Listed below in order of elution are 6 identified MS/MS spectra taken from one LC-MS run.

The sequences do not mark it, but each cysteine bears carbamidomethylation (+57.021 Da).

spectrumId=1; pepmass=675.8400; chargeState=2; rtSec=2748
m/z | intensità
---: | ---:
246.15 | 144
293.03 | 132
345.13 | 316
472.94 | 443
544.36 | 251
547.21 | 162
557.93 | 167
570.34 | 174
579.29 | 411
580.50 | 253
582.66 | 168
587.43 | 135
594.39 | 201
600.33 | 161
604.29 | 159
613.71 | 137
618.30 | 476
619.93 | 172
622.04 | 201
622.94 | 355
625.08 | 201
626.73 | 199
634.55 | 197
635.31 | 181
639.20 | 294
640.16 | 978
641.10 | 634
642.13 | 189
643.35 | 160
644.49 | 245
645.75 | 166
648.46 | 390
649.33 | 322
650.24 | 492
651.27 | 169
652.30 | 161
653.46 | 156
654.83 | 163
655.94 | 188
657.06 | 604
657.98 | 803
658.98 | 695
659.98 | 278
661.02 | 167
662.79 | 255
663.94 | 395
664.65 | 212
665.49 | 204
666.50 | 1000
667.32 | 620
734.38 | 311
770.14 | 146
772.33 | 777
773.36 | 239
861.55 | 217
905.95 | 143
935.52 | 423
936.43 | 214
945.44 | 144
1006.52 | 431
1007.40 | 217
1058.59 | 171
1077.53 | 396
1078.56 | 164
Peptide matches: {"CLAAYGDPVSAVK": 0.99}
Explained peaks: y(6) 600.33; y(8) 772.33; y(9) 935.52; y(10) 1006.52; y(11) 1077.53; b(3) 345.13; b(5) 579.29; b(6)-H2O 618.30; y(2) or a(2) 246.15; parent-H2O^2+ 666.50; y(8) isotope 773.36; y(9) isotope 936.43; y(10) isotope 1007.40; y(11) isotope 1078.56

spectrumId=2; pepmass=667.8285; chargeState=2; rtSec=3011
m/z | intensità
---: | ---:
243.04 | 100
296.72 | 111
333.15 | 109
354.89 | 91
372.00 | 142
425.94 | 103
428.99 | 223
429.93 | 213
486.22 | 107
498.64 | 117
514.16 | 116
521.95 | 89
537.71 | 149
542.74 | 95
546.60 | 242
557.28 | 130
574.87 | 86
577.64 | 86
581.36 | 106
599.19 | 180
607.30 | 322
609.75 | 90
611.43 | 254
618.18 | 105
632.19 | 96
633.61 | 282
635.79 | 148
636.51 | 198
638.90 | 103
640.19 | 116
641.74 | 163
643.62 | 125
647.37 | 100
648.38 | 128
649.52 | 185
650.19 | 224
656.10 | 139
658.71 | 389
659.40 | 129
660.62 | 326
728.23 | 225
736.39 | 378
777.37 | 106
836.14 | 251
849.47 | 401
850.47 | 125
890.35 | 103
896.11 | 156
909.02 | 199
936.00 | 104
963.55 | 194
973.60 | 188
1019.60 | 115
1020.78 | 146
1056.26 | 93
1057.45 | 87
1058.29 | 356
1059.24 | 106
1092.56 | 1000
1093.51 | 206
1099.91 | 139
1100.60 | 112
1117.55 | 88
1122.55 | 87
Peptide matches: {"IEENLEM(+15.99)ELAK": 0.99}
Explained peaks: y(5) 607.30; y(6) 736.39; y(7) 849.47; y(8) 963.55; y(9) 1092.56; y(10)^2+ 611.43; b(2) 243.04; b(4) 486.22; b(9) 1117.55; b(5)-H2O 581.36; parent-H2O^2+ 658.71; y(7) isotope 850.47; y(9) isotope 1093.51

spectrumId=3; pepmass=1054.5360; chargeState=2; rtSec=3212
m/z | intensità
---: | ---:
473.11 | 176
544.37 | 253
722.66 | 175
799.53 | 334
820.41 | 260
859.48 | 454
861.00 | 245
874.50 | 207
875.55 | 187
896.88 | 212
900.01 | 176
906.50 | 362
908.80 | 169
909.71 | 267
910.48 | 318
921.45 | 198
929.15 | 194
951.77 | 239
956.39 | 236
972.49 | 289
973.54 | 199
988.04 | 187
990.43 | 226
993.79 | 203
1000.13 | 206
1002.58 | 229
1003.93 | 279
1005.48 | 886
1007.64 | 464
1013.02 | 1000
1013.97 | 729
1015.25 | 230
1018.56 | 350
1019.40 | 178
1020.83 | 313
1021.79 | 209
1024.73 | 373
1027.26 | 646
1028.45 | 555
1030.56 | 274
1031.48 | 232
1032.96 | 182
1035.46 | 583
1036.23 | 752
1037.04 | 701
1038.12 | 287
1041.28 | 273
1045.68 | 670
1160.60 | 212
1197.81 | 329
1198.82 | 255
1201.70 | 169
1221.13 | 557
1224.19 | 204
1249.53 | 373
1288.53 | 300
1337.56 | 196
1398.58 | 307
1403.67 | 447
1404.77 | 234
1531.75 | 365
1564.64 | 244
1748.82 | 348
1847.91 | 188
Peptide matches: {"FSTQIKDEEGNPAFAIVNK": 0.99}
Explained peaks: y(5) 544.37; y(8) 859.48; y(9) 973.54; y(10) 1030.56; y(12) 1288.53; y(13) 1403.67; y(14) 1531.75; b(7) 820.41; b(11) 1249.53; b(14) 1564.64; b(16) 1748.82; b(17) 1847.91; a(8) 921.45; parent-H2O^2+ 1045.68; y(13) isotope 1404.77

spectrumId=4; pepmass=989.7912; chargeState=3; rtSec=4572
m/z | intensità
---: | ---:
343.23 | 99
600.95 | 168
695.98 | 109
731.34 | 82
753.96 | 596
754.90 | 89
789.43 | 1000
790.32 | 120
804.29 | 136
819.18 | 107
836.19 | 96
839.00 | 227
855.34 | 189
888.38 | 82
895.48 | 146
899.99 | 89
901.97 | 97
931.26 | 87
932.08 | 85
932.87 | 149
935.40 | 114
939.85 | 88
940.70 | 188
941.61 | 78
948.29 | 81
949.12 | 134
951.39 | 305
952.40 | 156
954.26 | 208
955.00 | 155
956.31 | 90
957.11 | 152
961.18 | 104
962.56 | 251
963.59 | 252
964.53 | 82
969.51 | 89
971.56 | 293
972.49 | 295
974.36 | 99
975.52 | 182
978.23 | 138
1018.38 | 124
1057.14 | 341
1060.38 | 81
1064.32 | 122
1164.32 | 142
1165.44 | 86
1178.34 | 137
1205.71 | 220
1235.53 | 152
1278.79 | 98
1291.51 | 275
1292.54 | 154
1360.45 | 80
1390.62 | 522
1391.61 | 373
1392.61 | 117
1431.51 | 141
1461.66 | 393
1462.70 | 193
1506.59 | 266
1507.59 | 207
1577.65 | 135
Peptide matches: {"VIETDPAEYCIVAPDTEIFCDGEPVK": 0.90}
Explained peaks: y(3) 343.23; y(7) 804.29; y(8) 951.39; y(9) 1064.32; y(13) 1506.59; y(13)^2+ 753.96; y(14) 1577.65; y(14)^2+ 789.43; y(15)^2+ 839.00; y(16)^2+ 895.48; y(17)^2+ 975.52; y(18)^2+ 1057.14; y(21)^2+ 1205.71; b(8) 855.34; b(9) 1018.38; b(10) 1178.34; b(11) 1291.51; b(12) 1390.62; b(13) 1461.66; b(13)^2+ 731.34; b(16)^2+ 888.38; b(11) isotope 1292.54; b(12) isotope 1391.61; b(13) isotope 1462.70; y(13) isotope 1507.59

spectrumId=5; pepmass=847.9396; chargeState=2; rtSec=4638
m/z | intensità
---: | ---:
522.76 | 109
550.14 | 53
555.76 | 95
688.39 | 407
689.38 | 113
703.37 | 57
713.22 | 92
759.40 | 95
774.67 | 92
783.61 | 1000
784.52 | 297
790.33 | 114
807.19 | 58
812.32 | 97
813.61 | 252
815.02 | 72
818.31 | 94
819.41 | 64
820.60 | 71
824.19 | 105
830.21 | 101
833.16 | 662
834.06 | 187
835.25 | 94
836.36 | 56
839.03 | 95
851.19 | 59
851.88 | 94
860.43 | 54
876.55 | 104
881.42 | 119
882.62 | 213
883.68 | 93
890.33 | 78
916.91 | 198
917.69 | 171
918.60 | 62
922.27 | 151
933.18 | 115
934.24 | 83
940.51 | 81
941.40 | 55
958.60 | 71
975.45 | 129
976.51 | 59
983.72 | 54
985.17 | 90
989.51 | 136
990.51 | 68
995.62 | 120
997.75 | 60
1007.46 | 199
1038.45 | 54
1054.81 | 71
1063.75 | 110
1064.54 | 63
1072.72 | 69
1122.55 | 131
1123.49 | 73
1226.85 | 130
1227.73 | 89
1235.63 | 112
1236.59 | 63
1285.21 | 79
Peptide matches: {"STGDVLFDTAPGLVFR": 0.90}
Explained peaks: y(6) 688.39; y(7) 759.40; y(8) 860.43; y(9) 975.45; y(10) 1122.55; y(11) 1235.63; b(10) 1007.46; b(10)-H2O 989.51; parent-H2O^2+ 839.03; y(6) isotope 689.38; y(9) isotope 976.51; b(10)-H2O isotope 990.51; y(10) isotope 1123.49; y(11) isotope 1236.59

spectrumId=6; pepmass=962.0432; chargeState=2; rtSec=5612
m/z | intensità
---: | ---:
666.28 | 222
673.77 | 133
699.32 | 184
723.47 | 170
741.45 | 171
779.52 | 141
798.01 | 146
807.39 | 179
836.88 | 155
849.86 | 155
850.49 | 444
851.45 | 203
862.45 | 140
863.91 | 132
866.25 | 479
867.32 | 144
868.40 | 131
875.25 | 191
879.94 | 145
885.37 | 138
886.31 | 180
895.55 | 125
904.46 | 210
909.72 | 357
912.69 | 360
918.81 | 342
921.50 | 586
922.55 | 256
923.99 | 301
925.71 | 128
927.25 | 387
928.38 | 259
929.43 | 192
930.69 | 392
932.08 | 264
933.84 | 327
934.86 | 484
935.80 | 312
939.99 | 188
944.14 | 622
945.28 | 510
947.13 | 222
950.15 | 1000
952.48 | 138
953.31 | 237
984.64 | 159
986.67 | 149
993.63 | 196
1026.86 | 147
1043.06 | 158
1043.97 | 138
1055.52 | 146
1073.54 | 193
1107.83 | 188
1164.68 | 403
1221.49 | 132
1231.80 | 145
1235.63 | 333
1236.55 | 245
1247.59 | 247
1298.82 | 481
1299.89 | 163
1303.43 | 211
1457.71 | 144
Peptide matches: {"TAVTTTLAGSVAALTTLFGK": 0.90}
Explained peaks: y(6) 666.28; y(7) 779.52; y(8) 850.49; y(9) 921.50; y(12) 1164.68; y(13) 1235.63; b(12) 1073.54; y(9)-NH3 904.46; b(8)-H2O 741.45; b(10)-H2O 885.37; b(12)-H2O 1055.52; parent-H2O^2+ 953.31; y(8) isotope 851.45; y(9) isotope 922.55; y(13) isotope 1236.55

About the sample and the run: The enzyme used for digestion was trypsin. The peptide ions were fragmented by CID. Fragment masses are of low resolution, good to about 0.5 m/z.